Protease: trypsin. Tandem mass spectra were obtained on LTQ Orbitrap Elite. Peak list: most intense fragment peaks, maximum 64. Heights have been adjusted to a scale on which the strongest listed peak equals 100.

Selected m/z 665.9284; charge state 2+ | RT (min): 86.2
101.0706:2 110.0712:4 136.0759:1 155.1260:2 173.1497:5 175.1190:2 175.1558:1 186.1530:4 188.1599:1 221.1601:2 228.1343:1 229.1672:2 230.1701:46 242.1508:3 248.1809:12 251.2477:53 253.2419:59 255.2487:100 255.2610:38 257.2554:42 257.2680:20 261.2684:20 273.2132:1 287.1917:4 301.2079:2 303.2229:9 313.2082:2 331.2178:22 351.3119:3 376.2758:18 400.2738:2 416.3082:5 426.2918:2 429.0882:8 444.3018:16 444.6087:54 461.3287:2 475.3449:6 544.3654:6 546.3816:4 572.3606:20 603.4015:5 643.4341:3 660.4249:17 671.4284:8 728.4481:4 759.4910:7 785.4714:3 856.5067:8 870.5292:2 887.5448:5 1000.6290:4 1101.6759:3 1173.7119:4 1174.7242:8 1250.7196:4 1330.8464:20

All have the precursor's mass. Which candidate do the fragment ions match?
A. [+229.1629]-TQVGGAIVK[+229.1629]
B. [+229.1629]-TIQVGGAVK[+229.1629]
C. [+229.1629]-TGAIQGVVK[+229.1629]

Which one? B, [+229.1629]-TIQVGGAVK[+229.1629]. Looking at matched b and y ions, we get 5 for A, 15 for B and 7 for C.

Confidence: very strong
Fragment assignments: 376.2758 is y1+ | 475.3449 is y2+ | 546.3816 is y3+ | 603.4015 is y4+ | 660.4249 is y5+ | 759.4910 is y6+ | 887.5448 is y7+ | 1000.6290 is y8+ | 331.2178 is b1+ | 444.3018 is b2+ | 572.3606 is b3+ | 671.4284 is b4+ | 728.4481 is b5+ | 785.4714 is b6+ | 856.5067 is b7+ | 870.5292 is y7-NH3+ | 426.2918 is b2-H2O+ | 303.2229 is a1+ | 416.3082 is a2+ | 544.3654 is a3+ | 643.4341 is a4+ | 1330.8464 is prec+ | 228.1343 is internal GAV | 101.0706 is Imm-Q | 230.1701 is whole tag